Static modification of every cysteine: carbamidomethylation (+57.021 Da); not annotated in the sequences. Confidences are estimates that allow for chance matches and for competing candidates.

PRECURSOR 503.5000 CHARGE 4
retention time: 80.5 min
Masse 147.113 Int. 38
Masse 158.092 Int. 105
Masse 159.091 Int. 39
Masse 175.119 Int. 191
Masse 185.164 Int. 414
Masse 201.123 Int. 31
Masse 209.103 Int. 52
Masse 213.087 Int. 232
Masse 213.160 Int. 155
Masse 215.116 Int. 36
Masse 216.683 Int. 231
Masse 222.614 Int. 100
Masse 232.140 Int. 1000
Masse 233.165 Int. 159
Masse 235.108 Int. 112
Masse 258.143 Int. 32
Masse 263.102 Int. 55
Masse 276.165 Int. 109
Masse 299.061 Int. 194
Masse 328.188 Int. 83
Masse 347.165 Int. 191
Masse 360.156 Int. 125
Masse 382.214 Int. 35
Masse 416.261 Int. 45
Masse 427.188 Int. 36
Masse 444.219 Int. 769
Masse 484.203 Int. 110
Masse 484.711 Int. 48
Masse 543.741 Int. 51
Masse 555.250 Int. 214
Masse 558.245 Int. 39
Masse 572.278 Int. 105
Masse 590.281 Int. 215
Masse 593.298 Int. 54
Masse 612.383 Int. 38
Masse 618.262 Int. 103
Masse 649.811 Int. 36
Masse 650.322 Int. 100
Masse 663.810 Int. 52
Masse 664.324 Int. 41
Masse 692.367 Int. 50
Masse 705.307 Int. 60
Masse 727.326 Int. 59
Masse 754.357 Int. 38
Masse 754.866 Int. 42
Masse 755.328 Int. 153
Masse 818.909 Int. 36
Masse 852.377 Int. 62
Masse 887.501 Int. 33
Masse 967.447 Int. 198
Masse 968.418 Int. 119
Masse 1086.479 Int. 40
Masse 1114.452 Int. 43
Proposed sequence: LVDFFHAHPDFIQPDGR
Estimated confidence: near certain
Mods: none
Error: -1.9 ppm
Share of listed intensity explained: 63%
Bonds covered: 9 of 16
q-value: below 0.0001
Source protein: Methionine--tRNA ligase (metG, A0AAX1K2M5)
Species: Streptococcus mutans
Peak assignments:
ion	m/z
y2	232.140
y4	444.219
a2	185.164
int(PD)	213.087
b10²⁺	590.281
y5-NH3	555.250
y1	175.119
y3	347.165
b2	213.160
int(PDF)	360.156
int(DF-CO)	235.108
y5	572.278
y1-NH3	158.092
y4²⁺	222.614
b3	328.188
int(DF)	263.102
int(HA)	209.103
b11²⁺	663.810
y2-NH3	215.116

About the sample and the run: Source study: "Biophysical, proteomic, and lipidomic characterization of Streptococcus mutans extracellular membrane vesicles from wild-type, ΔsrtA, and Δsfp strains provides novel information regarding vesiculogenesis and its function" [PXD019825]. The material is from Streptococcus mutans serotype C. Sample conditions: material: cytoplasmic membrane; medium: Terleckyj defined medium; genotype: srtA deletion. Cleavage enzyme: trypsin. What were the spectra measured on? Q Exactive HF.